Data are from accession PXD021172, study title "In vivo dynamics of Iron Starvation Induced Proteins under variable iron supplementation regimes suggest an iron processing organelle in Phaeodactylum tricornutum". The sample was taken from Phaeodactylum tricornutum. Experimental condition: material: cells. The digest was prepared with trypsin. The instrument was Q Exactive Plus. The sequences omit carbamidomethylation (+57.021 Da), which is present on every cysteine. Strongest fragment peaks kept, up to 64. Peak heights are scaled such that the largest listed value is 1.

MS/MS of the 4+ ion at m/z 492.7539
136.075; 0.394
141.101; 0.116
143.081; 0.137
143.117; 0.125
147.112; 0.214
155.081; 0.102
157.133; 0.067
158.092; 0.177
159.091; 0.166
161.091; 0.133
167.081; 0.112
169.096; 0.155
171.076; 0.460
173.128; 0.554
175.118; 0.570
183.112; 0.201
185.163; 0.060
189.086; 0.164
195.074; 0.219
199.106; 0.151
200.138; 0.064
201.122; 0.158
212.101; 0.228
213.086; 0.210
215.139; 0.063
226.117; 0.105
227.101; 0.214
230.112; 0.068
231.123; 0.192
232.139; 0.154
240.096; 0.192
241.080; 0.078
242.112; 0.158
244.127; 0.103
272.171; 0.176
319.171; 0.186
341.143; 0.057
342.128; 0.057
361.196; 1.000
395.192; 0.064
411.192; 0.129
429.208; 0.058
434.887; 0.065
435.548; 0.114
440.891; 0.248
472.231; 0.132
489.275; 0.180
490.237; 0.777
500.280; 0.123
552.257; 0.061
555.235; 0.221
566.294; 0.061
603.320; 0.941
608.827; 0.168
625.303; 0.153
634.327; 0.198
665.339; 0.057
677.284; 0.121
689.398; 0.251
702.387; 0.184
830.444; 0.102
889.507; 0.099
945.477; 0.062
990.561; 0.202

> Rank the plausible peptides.
* QETVDKHGKDQVLEWR (very strong, 99%)

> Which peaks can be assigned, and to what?
y2 (361.20) | y4 (603.32) | y3 (490.24) | y1 (175.12) | int(TV-CO) (173.13) | b5-H2O (555.24) | int(TV-H2O) (183.11) | y10++ (634.33) | b2-H2O (240.10) | y5 (702.39) | y1-NH3 (158.09) | imm(W) (159.09) | int(TV) (201.12) | y3-H2O (472.23) | b7-NH3++ (411.19) | int(DK) (244.13) | y6 (830.44) | b2-NH3 (241.08) | a2 (230.11) | y7 (945.48) | int(LEW) (429.21) | b3-H2O (341.14) | b3-NH3 (342.13)

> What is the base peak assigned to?
The peak at m/z 361.196 is assigned to y2, which represents the last 2 residues (WR), charge 1+.

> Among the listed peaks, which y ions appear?
y1, y2, y3, y4, y5, y6, y7 and y10.